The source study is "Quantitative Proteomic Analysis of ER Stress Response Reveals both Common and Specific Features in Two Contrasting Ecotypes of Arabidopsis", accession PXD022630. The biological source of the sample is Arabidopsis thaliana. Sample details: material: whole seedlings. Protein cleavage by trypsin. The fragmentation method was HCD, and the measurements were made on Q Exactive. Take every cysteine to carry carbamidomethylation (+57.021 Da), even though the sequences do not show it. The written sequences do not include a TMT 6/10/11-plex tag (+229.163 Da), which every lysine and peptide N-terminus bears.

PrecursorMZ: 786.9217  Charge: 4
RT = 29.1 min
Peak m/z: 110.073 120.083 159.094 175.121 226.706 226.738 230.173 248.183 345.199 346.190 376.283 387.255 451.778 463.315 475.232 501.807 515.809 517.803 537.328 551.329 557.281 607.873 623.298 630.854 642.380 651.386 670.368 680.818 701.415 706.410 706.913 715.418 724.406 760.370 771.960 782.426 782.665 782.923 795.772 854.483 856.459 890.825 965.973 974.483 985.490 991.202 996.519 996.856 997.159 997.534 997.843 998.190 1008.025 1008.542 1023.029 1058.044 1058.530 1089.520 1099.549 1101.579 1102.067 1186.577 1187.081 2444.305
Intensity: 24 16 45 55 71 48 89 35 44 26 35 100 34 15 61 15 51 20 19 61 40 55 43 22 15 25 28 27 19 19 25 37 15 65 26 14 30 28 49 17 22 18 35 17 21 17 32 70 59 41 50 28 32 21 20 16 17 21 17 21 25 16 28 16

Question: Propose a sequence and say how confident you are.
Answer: KADEQALSQLLEDRDVDAVDENGR
Chance of being right: 99%

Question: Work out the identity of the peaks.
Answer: 175.121 y1 | 346.190 y3 | 475.232 y4 | 760.370 y7 | 623.298 y11^2+ | 680.818 y12^2+ | 965.973 y17^2+ | 1058.044 y19^2+ | 1186.577 y21^2+ | 387.255 b3^2+ | 451.778 b4^2+ | 515.809 b5^2+ | 551.329 b6^2+ | 607.873 b7^2+ | 651.386 b8^2+ | 715.418 b9^2+ | 771.960 b10^2+ | 724.406 b15^3+ | 795.772 b17^3+ | 890.825 b20^3+ | 642.380 b8-H2O^2+ | 706.410 b9-H2O^2+ | 706.913 b9-NH3^2+ | 782.426 precursor-H2O^4+ | 782.665 precursor-NH3^4+ | 230.173 whole tag | 782.923 precursor-NH3^4+ isotope | 1058.530 y19^2+ isotope | 1187.081 y21^2+ isotope
Probably mixed in: DPDLWENPEEFKPER/3 at m/z 787.08, with 557.281 b3 | 670.368 b4 | 856.459 b5 | 985.490 b6 | 1099.549 b7